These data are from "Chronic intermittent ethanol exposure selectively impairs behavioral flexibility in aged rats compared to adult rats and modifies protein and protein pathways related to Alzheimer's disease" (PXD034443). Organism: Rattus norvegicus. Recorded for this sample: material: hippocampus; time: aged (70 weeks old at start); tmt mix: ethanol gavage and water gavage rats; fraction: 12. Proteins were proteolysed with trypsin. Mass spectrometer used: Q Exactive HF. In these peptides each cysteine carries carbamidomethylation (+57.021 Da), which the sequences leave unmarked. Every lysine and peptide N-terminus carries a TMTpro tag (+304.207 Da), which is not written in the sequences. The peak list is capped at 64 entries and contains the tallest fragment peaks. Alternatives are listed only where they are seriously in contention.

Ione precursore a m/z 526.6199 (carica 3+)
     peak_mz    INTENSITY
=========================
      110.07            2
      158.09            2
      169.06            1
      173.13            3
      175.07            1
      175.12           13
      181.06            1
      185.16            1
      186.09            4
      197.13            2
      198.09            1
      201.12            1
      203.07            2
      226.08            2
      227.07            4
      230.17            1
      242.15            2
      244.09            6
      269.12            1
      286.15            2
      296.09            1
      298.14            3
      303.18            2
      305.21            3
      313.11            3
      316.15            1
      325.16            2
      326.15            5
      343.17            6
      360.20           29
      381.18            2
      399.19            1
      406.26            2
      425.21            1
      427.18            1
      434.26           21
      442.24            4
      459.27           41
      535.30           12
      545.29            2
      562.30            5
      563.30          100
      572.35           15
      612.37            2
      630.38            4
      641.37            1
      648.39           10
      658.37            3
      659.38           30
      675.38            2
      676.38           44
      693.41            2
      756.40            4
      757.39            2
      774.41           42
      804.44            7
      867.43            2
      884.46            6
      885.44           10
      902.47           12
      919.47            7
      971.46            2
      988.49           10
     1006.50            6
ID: EEIQDSLVGQR (confidence 99%)
Theoretical neutral mass: 1576.8381 Da | Bonds covered: 10 of 10
Assignments:
158.09 y1-NH3
173.13 internal SL-CO
175.07 internal DS-CO
175.12 y1
186.09 internal GQ
201.12 internal SL
203.07 internal DS
242.15 internal IQ
244.09 internal QD
286.15 y2-NH3
298.14 internal DSL-H2O
303.18 y2
305.21 whole tag
316.15 internal DSL
343.17 y3-NH3
360.20 y3
406.26 a1
434.26 b1
442.24 y4-NH3
459.27 y4
535.30 a2
545.29 b2-H2O
563.30 b2
572.35 y5
641.37 y6-H2O
648.39 a3
658.37 b3-H2O
659.38 y6
676.38 b3
756.40 y7-H2O
757.39 y7-NH3
774.41 y7
804.44 b4
884.46 y8-H2O
885.44 y8-NH3
902.47 y8
919.47 b5
988.49 b6-H2O
1006.50 b6